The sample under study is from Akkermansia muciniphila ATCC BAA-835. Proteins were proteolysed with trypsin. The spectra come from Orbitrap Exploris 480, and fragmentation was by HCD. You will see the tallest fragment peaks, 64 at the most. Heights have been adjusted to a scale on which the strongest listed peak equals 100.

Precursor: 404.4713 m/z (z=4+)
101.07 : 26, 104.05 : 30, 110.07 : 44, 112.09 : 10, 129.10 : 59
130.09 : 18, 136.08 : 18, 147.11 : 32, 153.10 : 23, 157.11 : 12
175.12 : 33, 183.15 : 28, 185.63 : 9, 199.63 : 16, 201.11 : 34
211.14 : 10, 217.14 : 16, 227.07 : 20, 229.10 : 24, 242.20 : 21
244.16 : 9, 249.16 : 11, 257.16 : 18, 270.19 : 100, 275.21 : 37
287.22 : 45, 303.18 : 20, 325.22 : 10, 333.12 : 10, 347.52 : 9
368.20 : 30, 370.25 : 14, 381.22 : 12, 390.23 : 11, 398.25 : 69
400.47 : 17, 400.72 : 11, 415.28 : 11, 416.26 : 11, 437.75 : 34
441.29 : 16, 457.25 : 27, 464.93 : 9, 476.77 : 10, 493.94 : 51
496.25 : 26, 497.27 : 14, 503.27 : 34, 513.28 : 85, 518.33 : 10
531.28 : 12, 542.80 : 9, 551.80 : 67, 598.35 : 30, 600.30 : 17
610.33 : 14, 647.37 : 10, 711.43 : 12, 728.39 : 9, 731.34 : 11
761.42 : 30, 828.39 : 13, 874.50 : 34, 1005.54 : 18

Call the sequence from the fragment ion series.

Precursor (4+) at m/z 404.4713: neutral mass 1613.856 Da.

For the y series, read from the C-terminus and start from water plus a proton (19.018):
y1 147.11: +128.09 = K
y2 275.21: +128.10 = K
y3 390.23: +115.02 = D
y4 518.33: +128.10 = K
y5 647.37: +129.04 = E
y6 761.42: +114.05 = N
y7 874.50: +113.08 = L/I
y8 1005.54: +131.04 = M
What remains between the final y ion and the whole peptide (MH+)? 609.32 = a gap, left open

b ladder (N-terminus first), start = proton (1.007):
b2 270.19: +269.18 = maybe L/I + R; order not shown
b3 398.25: +128.06 = Q
b4 513.28: +115.03 = D
b5 610.33: +97.05 = P

So far the sequence reads (269.18 Da)QDPMLNEKDKK, with masses in place of the unread parts. I and L are not distinguished.

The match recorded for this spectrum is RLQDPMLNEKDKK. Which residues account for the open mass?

RL weighs 269.185, for the gap of 269.18.
Its calculated mass is 1613.856 Da, and the precursor gives 1613.856.

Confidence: high, 99%
Assigned peaks: 101.07 = imm Q | 104.05 = imm M | 112.09 = imm R-NH3 | 129.10 = y1-H2O | 130.09 = y1-NH3 | 147.11 = y1 | 199.63 = b3 2+ | 201.11 = int. PM-CO | 229.10 = int. PM | 242.20 = a2 | 270.19 = b2 | 275.21 = y2 | 368.20 = y9 3+ | 370.25 = a3 | 390.23 = y3 | 398.25 = b3 | 437.75 = y7 2+ | 496.25 = b4-NH3 | 503.27 = y8 2+ | 513.28 = b4 | 518.33 = y4 | 542.80 = y9-H2O 2+ | 551.80 = y9 2+ | 610.33 = b5 | 647.37 = y5 | 761.42 = y6 | 874.50 = y7 | 1005.54 = y8